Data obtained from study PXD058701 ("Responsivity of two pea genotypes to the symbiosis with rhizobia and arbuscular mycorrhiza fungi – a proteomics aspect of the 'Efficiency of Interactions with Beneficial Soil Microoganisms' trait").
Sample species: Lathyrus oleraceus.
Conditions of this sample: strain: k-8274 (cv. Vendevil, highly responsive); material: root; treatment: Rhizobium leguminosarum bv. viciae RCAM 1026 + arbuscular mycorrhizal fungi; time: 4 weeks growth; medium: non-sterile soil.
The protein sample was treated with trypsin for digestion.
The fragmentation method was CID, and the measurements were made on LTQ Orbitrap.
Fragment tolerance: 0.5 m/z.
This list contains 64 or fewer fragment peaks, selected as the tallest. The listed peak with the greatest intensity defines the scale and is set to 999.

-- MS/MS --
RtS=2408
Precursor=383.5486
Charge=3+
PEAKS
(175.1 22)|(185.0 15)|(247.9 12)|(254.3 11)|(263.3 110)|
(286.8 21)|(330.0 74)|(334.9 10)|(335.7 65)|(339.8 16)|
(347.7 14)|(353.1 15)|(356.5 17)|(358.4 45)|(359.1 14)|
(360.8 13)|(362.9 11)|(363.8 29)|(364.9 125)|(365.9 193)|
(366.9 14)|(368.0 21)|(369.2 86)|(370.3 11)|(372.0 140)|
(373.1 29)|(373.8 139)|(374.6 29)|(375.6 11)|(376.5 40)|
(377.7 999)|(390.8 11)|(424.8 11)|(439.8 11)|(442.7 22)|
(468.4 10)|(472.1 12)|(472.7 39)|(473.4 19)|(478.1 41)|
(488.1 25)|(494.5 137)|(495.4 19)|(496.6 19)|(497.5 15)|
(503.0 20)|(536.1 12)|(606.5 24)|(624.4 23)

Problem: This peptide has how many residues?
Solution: The peptide is 10 residues long.

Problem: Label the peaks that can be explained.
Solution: 377.7 parent-H2O³⁺, 364.9 y9³⁺, 263.3 y4²⁺, 369.2 y3, 624.4 b6, 175.1 y1, 503.0 y8²⁺, 370.3 y3 13C

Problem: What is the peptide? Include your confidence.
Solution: {"GSPRPERPPR": "90%"}

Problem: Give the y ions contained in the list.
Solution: y1, y3, y4, y8 and y9.

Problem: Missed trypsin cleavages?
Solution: There are none.

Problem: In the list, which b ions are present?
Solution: b6.